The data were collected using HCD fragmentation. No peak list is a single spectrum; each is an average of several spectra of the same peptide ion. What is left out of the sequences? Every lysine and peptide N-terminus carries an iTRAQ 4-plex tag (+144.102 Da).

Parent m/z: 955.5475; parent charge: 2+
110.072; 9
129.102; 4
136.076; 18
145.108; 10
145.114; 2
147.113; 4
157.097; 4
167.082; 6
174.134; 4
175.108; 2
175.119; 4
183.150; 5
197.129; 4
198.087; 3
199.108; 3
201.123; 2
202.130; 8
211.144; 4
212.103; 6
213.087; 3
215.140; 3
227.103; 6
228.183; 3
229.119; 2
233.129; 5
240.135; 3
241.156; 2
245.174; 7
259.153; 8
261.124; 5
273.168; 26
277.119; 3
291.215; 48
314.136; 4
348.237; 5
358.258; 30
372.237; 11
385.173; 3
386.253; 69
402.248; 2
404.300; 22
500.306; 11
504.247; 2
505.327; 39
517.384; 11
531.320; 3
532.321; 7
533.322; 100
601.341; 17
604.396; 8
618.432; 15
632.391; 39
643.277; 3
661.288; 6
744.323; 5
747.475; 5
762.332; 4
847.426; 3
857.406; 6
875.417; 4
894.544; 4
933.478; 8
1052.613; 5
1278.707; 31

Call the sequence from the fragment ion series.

With m/z 955.5475 and charge 2+, the precursor has a neutral mass of 1909.080 Da.

y series, C-terminal residue first, counted from water plus a proton (19.018):
y1 291.215: +272.197 = K(+144.10)
y2 404.300: +113.085 = L/I
y3 517.384: +113.084 = L/I
y4 618.432: +101.048 = T
y5 747.475: +129.043 = E
y6 894.544: +147.069 = F
y8 1052.613: +158.069 = possibly A + S, or G + T
y10 1278.707: +226.094 = possibly E + P
Subtract the last y ion from the whole peptide (MH+): 631.38 = a stretch of undetermined residues

Stepping through the b ions from the N-terminus, beginning from a proton (1.007):
b1 202.130: +201.123 = G with the terminal +144.10
b2 273.168: +71.038 = A
b3 386.253: +113.085 = L/I
b4 533.322: +147.069 = F
b5 632.391: +99.069 = V

From these steps alone: GALFV{226.094}{158.069}FETLLK. Read L as L or I.

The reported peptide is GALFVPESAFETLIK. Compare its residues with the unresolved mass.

The gap of 226.094 is PE, calculated 226.095.
The gap of 158.069 is SA, calculated 158.069.
Total: 1909.080 Da calculated, 1909.080 Da from the precursor.

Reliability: 99%
Ions assigned: 291.215 is y1, 404.300 is y2, 517.384 is y3, 618.432 is y4, 747.475 is y5, 894.544 is y6, 1052.613 is y8, 1278.707 is y10, 202.130 is b1, 273.168 is b2, 386.253 is b3, 533.322 is b4, 632.391 is b5, 174.134 is a1, 245.174 is a2, 358.258 is a3, 505.327 is a4, 604.396 is a5, 197.129 is internal VP, 199.108 is internal PE-CO, 215.140 is internal TL, 227.103 is internal PE, 277.119 is internal FE, 314.136 is internal PES, 385.173 is internal PESA, 661.288 is internal PESAFE, 145.108 is intact tag